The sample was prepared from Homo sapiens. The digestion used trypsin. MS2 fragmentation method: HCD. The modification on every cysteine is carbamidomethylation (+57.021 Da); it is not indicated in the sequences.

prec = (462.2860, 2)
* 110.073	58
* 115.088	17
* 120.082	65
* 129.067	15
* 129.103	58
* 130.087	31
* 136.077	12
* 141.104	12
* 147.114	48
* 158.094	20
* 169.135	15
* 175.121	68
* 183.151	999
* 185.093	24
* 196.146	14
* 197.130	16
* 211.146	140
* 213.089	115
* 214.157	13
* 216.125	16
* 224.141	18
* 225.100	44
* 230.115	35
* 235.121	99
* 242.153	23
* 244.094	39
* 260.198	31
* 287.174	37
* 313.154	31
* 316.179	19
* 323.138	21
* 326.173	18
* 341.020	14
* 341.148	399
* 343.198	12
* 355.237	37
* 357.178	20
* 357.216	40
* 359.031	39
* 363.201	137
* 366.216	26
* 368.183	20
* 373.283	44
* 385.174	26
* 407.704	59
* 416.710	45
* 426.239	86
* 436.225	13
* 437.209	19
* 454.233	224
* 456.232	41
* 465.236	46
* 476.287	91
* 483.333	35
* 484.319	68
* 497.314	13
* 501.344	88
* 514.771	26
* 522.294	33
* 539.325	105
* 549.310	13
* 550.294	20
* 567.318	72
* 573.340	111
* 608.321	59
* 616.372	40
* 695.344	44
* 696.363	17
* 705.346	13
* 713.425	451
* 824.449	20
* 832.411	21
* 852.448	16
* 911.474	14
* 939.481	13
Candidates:
1. PIPDQLLK (99%)
Chemical formula: C43H74N10O12
Precursor mass error: +9.4 ppm
Explained intensity: 62%
Source protein: 3-hydroxyanthranilate 3,4-dioxygenase (HAAO, P46952)
Position in protein: 159-166
Ion assignments: 147.114 is y1, 260.198 is y2, 373.283 is y3, 501.344 is y4, 616.372 is y5, 713.425 is y6, 357.216 is y6 2+, 211.146 is b2, 129.103 is y1-H2O, 130.087 is y1-NH3, 483.333 is y4-H2O, 484.319 is y4-NH3, 183.151 is a2, 185.093 is int(PD-CO), 213.089 is int(PD), 214.157 is int(QL-CO), 242.153 is int(QL), 244.094 is int(DQ), 326.173 is int(IPD), 341.148 is int(PDQ), 355.237 is int(QLL), 357.178 is int(DQL), 454.233 is int(IPDQ), 567.318 is int(PDQLL)